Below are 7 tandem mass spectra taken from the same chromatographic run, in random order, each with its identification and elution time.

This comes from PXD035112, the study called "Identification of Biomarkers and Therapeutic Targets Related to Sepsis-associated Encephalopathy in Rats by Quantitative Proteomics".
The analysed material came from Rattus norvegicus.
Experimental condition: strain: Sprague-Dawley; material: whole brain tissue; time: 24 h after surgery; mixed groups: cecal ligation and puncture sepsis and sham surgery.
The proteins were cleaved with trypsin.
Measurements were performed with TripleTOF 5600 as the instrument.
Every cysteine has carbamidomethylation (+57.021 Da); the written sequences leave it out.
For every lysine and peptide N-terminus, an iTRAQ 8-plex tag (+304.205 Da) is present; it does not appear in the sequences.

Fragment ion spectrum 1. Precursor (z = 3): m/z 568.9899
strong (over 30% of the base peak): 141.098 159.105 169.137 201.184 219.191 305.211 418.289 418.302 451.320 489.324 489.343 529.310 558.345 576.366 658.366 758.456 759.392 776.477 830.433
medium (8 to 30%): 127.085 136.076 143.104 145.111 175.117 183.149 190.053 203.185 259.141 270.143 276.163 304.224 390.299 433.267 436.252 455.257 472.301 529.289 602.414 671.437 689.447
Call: LASISVATEGPVTR
Confidence: 99%
Interpreted peaks: 175.117 y1 | 276.163 y2 | 529.310 y5 | 759.392 y7 | 830.433 y8 | 418.302 b1 | 489.343 b2 | 576.366 b3 | 689.447 b4 | 776.477 b5 | 259.141 y2-NH3 | 455.257 y4-NH3 | 558.345 b3-H2O | 671.437 b4-H2O | 390.299 a1 | 305.211 tag ion
Retention time: 29.6 min

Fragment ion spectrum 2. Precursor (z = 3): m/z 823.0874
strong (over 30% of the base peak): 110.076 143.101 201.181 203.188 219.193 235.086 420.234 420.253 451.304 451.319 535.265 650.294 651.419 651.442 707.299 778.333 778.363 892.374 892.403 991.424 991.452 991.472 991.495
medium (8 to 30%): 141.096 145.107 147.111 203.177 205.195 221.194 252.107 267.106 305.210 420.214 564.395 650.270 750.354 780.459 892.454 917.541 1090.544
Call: DDDGANVVCSVNHESLK
Confidence: 99%
Interpreted peaks: 451.319 y1 | 564.395 y2 | 651.442 y3 | 917.541 y5 | 420.234 b1 | 535.265 b2 | 650.294 b3 | 778.363 b5 | 892.403 b6 | 991.472 b7 | 1090.544 b8
Retention time: 13.1 min

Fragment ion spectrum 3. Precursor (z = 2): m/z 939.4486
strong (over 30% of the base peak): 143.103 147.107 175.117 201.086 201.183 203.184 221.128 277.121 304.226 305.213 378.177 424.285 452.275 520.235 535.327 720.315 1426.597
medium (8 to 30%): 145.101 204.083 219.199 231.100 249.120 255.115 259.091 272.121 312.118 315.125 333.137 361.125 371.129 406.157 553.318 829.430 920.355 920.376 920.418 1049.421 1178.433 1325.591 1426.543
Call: FTFEEAEAECANR
Confidence: 99%
Interpreted peaks: 175.117 y1 | 520.235 y4 | 720.315 y6 | 920.376 y8 | 1049.421 y9 | 1426.597 y12 | 452.275 b1 | 553.318 b2 | 829.430 b4 | 424.285 a1 | 272.121 internal AEA | 406.157 internal FEE
Retention time: 25.9 min

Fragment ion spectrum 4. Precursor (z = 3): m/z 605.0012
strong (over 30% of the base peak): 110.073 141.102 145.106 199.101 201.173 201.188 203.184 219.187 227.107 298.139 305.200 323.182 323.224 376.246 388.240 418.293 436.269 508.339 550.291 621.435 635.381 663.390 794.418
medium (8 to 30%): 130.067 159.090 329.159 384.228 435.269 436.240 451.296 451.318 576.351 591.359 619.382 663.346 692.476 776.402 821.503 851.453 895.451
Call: MNLMTPEALGK
Confidence: 99%
Interpreted peaks: 451.318 y1 | 508.339 y2 | 621.435 y3 | 821.503 y5 | 550.291 b2 | 663.390 b3 | 794.418 b4 | 895.451 b5 | 776.402 b4-H2O | 635.381 a3 | 298.139 internal PEA
Retention time: 33.5 min

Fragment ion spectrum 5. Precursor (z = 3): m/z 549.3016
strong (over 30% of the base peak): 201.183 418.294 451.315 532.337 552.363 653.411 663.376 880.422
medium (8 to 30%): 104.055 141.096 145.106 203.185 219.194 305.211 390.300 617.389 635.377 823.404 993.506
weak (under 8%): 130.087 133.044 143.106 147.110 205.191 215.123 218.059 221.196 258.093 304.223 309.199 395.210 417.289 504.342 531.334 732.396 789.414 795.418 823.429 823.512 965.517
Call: INMCGLTTK
Confidence: 99%
Interpreted peaks: 451.315 y1 | 552.363 y2 | 653.411 y3 | 823.512 y5 | 418.294 b1 | 532.337 b2 | 663.376 b3 | 823.404 b4 | 880.422 b5 | 993.506 b6 | 390.300 a1 | 504.342 a2 | 635.377 a3 | 965.517 a6 | 218.059 internal CG | 104.055 immonium M | 133.044 immonium C(cam) | 305.211 tag ion
Retention time: 20.2 min

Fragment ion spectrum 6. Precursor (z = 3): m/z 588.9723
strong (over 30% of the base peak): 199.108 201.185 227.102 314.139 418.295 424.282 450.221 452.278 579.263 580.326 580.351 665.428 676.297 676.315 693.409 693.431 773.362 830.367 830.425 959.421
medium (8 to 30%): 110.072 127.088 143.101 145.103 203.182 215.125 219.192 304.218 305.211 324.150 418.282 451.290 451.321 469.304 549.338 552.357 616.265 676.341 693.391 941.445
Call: FQLLEGPPESMGR
Confidence: 99%
Interpreted peaks: 450.221 y4 | 579.263 y5 | 676.315 y6 | 773.362 y7 | 830.367 y8 | 959.421 y9 | 452.278 b1 | 580.351 b2 | 693.431 b3 | 424.282 a1 | 552.357 a2 | 665.428 a3 | 314.139 internal PES
Retention time: 43.9 min

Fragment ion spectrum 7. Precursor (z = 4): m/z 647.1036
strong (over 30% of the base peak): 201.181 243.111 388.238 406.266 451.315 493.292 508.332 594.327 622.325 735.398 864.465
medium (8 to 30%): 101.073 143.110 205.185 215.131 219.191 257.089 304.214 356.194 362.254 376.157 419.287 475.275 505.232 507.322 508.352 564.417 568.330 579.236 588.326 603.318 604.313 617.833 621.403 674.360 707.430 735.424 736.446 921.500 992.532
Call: TSEIEGANQLLELFDLGK
Confidence: 99%
Interpreted peaks: 451.315 y1 | 508.332 y2 | 736.446 y4 | 406.266 b1 | 493.292 b2 | 622.325 b3 | 735.424 b4 | 864.465 b5 | 921.500 b6 | 992.532 b7 | 475.275 b2-H2O | 604.313 b3-H2O | 707.430 a4 | 243.111 internal NQ | 356.194 internal NQL | 505.232 internal ELFD
Retention time: 68.1 min